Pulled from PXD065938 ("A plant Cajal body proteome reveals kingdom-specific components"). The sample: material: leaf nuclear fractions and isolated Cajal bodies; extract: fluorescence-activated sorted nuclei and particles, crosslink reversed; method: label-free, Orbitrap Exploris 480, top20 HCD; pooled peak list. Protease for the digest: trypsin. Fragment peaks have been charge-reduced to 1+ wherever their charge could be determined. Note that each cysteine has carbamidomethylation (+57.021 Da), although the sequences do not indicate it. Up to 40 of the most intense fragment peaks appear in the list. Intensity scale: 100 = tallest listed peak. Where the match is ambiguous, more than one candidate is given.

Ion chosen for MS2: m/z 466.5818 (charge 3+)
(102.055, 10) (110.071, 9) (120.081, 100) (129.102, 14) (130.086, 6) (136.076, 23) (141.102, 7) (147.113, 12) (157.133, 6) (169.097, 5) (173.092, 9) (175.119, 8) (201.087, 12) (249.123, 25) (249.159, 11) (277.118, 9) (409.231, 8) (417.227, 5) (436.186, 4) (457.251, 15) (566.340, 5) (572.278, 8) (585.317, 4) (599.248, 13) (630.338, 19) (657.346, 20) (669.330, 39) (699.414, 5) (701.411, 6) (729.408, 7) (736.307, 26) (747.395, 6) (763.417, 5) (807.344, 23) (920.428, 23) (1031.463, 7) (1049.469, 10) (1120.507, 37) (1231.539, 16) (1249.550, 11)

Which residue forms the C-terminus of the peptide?
The residue is arginine (R).

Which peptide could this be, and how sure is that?
RLM(ox)VNVPDAPNR [0.99]

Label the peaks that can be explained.
175.119 → y1
417.227 → b3
457.251 → y4
566.340 → b5-CH4SO
572.278 → y5
630.338 → b5
669.330 → y6
701.411 → a6
729.408 → b6

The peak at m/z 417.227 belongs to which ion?
At m/z 417.227: b3, corresponding to the first 3 residues (RLM), charge 1+.

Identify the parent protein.
Uncharacterized protein LOC104230725 isoform X1 (LOC104230725, A0A1U7WTH5, Nicotiana sylvestris), residues 1100 to 1111; it is shared, with other genes numbering 5.

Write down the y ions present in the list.
y1, y4, y5 and y6.